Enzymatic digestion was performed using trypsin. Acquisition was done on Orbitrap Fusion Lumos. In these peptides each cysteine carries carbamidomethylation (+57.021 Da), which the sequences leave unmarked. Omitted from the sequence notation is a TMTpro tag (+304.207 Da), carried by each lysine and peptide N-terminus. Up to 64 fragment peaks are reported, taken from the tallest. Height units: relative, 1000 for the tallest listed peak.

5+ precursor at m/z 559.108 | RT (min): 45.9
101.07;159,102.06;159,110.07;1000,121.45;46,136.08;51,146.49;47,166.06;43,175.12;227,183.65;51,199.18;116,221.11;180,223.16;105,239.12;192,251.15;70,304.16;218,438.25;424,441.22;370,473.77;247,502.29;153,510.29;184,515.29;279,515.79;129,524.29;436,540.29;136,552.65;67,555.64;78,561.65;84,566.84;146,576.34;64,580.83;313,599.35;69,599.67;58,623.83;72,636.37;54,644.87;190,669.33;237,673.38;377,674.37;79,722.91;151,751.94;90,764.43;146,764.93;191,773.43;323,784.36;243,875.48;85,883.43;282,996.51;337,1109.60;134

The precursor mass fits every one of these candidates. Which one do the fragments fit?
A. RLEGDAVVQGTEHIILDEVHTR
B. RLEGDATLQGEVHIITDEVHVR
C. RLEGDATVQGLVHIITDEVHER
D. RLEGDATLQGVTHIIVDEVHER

Result: D, RLEGDATLQGVTHIIVDEVHER.

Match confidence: 99%
Matched peaks:
mz,ion
110.07,Imm-H
524.29,b7^2+
438.25,b5^2+
673.38,b10^2+
441.22,y3
996.51,y8
773.43,b12^2+
580.83,b8^2+
883.43,y7
515.29,b7-H2O^2+
473.77,b6^2+
784.36,y6
669.33,y5
175.12,y1
304.16,y2
239.12,internal TH
764.93,b12-NH3^2+
644.87,b9^2+
221.11,y3^2+
101.07,Imm-Q
102.06,Imm-E
722.91,b11^2+
764.43,b12-H2O^2+
540.29,y4
1109.60,y9
515.79,b7-NH3^2+
223.16,internal HI-CO
875.48,b5
561.65,b13^3+
623.83,y10^2+
251.15,internal HI